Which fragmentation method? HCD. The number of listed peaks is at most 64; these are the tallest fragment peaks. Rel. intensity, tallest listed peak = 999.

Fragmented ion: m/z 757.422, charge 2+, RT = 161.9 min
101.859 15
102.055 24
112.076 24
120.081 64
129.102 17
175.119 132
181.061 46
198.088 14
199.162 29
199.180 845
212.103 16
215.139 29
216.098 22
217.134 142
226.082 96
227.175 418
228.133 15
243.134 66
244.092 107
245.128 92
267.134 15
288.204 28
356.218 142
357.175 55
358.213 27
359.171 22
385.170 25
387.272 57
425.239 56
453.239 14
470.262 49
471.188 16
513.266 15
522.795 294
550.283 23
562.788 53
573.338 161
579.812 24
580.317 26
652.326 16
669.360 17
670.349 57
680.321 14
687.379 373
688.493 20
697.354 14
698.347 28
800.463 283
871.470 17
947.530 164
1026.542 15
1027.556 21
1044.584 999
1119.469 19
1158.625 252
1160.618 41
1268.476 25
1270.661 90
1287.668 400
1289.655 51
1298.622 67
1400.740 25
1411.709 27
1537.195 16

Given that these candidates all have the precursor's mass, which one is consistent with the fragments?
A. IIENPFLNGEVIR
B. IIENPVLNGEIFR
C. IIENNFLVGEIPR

A

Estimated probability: 0.99
Fragment assignments: 102.055 [Imm-E] | 120.081 [Imm-F] | 175.119 [y1] | 199.180 [a2] | 212.103 [internal NP] | 215.139 [internal IE-CO] | 216.098 [internal EN-CO] | 217.134 [internal PF-CO] | 226.082 [internal EN-H2O] | 227.175 [b2] | 228.133 [internal LN] | 243.134 [internal IE] | 244.092 [internal EN] | 245.128 [internal PF] | 288.204 [y2] | 356.218 [b3] | 357.175 [internal IEN] | 358.213 [internal PFL] | 359.171 [internal NPF] | 387.272 [y3] | 453.239 [b4-NH3] | 470.262 [b4] | 522.795 [y9^2+] | 550.283 [b5-NH3] | 573.338 [y5] | 579.812 [y10^2+] | 580.317 [y10^2+ iso1] | 670.349 [y6-NH3] | 687.379 [y6] | 697.354 [b6-NH3] | 800.463 [y7] | 947.530 [y8] | 1027.556 [y9-NH3] | 1044.584 [y9] | 1158.625 [y10] | 1287.668 [y11]